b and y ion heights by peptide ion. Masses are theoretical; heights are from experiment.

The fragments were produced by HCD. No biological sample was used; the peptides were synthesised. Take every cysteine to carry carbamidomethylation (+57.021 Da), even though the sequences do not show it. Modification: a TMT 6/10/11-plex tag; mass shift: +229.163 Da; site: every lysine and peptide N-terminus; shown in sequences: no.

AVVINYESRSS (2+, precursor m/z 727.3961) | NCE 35
193.082:90 y2
301.207:939 b1
349.183:100 y3
400.276:859 b2
436.215:879 y4
499.344:999 b3
565.258:50 y5
612.428:509 b4
631.359:450 b9++
674.875:210 b10++
726.471:709 b5
728.321:130 y6
842.364:200 y7
889.534:210 b6
955.448:320 y8
1018.577:240 b7
1054.516:330 y9
1105.609:90 b8
1153.585:300 y10

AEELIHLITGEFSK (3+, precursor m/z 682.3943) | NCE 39
376.276:90 y1
430.250:20 b2
461.763:999 b6++
463.308:140 y2
518.305:250 b7++
559.292:90 b3
574.847:40 b8++
610.376:120 y3
625.371:10 b9++
630.861:10 y9++
653.882:10 b10++
672.377:270 b4
718.403:20 b11++
739.419:50 y4
785.461:529 b5
796.440:160 y5
897.488:240 y6
922.520:30 b6
1010.572:110 y7
1123.656:30 y8

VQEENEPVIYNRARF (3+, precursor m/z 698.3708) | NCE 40
166.086:40 y1
275.166:40 y4++
322.187:100 y2
329.239:959 b1
332.188:40 y5++
393.224:180 y3
413.720:80 y6++
457.297:949 b2
470.262:90 y7++
549.326:40 y4
568.322:909 y9++
586.340:999 b3
632.844:50 y10++
689.865:150 y11++
715.382:989 b4
754.386:90 y12++
818.908:50 y13++
826.432:90 y6
829.425:989 b5
850.944:30 b12++
882.937:120 y14++
886.462:120 b13++
939.516:80 y7
958.468:839 b6
1038.584:30 y8
1055.521:50 b7
1135.637:140 y9
1154.589:80 b8
1378.723:20 y11
1430.736:20 b10

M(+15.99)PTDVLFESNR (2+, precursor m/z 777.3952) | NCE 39
175.119:566 y1
289.162:133 y2
376.194:733 y3
377.206:466 b1
505.237:133 y4
652.305:166 y5
690.333:166 b4
765.389:200 y6
789.401:133 b5
864.457:999 y7
902.485:133 b6
979.484:233 y8
1080.532:67 y9
1177.585:733 y10
1178.596:333 b8

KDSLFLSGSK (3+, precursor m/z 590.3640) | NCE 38
294.218:30 b1++
351.731:779 b2++
376.276:170 y1
395.247:440 b3++
451.789:559 b4++
463.308:130 y2
520.329:420 y3
525.323:999 b5++
581.865:400 b6++
587.428:20 b1
607.361:919 y4
625.381:180 b7++
653.892:60 b8++
697.408:40 b9++
702.455:70 b2
720.445:380 y5
789.487:50 b3
867.514:180 y6
902.571:90 b4
980.598:30 y7
1049.640:80 b5
1067.630:100 y8
1162.724:30 b6
1182.657:20 y9

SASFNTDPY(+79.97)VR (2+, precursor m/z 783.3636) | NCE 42
175.119:649 y1
274.187:110 y2
317.202:360 b1
388.239:210 b2
475.271:240 b3
517.217:10 y3
614.270:999 y4
622.340:80 b4
736.383:80 b5
837.430:20 b6
952.457:130 b7

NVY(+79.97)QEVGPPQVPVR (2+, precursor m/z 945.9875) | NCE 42
175.119:519 y1
274.187:40 y2
344.213:999 b1
371.240:529 y3
443.282:470 b2
470.309:190 y4
598.367:30 y5
686.311:230 b3
695.420:110 y6
792.473:380 y7
814.370:210 b4
849.494:420 y8
943.412:370 b5
948.562:300 y9
1042.481:160 b6
1077.605:100 y10
1099.502:220 b7
1205.664:90 y11
1547.762:20 y13